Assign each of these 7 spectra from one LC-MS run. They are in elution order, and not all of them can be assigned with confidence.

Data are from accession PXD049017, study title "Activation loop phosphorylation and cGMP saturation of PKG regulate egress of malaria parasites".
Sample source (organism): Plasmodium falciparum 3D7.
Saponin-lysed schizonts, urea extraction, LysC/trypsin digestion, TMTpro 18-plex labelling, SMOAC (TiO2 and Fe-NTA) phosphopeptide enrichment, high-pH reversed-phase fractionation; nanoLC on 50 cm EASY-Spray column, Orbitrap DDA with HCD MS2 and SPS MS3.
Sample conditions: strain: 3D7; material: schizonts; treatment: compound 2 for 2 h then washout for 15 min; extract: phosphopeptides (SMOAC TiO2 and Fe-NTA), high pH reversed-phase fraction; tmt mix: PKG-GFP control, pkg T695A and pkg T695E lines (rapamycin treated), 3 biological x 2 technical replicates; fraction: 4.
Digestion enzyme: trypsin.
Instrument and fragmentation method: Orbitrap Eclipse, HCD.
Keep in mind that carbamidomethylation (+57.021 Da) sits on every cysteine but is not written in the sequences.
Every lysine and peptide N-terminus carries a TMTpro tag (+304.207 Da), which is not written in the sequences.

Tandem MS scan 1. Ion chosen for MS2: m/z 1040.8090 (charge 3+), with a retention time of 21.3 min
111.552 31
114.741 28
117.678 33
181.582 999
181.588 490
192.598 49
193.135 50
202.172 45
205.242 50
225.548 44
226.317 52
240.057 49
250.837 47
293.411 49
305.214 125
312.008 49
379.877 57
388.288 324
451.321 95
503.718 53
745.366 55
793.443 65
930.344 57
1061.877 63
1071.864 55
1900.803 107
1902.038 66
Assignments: no assignments
Top hit: none found

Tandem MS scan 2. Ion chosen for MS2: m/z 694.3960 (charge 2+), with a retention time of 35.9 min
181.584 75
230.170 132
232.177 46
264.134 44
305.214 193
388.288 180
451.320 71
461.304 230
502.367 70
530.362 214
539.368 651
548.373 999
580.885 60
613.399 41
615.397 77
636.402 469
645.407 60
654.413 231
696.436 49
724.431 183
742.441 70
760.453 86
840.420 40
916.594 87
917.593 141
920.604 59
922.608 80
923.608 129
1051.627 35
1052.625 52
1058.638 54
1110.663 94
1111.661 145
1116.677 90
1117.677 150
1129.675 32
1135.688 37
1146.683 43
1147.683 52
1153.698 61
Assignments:
y1 +K: 451.32
y2 +P: 548.37
b5: 840.42
y2-H2O: 530.36
b5-H3PO4: 742.44
precursor-H3PO4++: 645.41
tag ion: 305.21
Top hit: ST[Phospho]PIGPK (very low); alternatively S[Phospho]TPIGPK (very low)
The peaks do not settle the modification site.

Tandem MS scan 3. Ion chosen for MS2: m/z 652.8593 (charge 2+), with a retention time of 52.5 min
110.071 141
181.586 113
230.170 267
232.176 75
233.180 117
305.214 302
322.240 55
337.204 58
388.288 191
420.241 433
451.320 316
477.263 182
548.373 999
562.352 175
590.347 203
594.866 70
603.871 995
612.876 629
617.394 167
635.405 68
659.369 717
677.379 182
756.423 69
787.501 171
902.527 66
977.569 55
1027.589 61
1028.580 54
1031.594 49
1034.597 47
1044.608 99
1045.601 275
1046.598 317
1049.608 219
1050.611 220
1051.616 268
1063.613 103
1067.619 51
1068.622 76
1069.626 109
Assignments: no assignments
Top hit: unidentified

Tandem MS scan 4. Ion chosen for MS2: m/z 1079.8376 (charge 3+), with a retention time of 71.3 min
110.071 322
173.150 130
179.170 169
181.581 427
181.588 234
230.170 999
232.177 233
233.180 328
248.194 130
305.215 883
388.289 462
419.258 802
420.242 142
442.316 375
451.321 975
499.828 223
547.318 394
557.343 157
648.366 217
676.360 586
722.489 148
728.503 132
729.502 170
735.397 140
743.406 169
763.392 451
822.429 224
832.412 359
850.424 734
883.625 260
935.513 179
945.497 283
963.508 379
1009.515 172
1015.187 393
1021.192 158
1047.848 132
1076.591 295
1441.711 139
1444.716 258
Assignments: no assignments
Top hit: no confident match

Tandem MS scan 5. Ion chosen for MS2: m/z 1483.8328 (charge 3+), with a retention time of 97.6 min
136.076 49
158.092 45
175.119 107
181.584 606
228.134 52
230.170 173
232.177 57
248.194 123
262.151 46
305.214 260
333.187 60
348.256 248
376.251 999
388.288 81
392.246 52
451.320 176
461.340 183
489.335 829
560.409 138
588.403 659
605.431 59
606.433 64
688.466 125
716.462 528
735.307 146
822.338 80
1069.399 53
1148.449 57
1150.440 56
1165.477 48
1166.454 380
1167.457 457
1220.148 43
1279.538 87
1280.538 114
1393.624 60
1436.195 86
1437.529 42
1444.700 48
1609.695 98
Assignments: no assignments
Top hit: unassigned

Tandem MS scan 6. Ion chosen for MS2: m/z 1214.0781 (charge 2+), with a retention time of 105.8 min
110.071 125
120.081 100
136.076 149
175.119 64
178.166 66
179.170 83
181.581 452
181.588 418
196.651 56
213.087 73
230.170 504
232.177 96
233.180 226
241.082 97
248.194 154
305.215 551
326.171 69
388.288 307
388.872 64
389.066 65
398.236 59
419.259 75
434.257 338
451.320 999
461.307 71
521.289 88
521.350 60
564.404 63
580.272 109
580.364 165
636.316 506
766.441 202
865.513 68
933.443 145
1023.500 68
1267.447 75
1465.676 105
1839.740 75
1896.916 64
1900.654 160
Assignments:
y1 +K: 451.32
y2 +E: 580.36
y3 +W: 766.44
y4 +V: 865.51
b1 +E: 434.26
b2 +S: 521.29
b3 +D: 636.32
b6-H3PO4: 933.44
tag ion: 305.22
Top hit: ESDIS[Phospho]DTEVSDVWEK (high); alternatively ESDISDTEVS[Phospho]DVWEK (very low); alternatively ESDISDT[Phospho]EVSDVWEK (very low)
The peaks do not settle the modification site.
Calculated mass: 2426.1387 Da

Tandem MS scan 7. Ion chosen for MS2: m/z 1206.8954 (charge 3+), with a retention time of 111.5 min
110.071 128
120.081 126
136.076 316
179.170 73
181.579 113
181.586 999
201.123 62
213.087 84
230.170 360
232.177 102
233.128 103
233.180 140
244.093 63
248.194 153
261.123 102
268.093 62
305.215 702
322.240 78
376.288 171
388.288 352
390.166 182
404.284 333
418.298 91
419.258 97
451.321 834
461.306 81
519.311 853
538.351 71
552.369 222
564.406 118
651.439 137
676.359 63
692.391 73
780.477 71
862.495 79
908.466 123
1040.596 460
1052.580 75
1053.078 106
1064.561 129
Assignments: no assignments
Top hit: no peptide assigned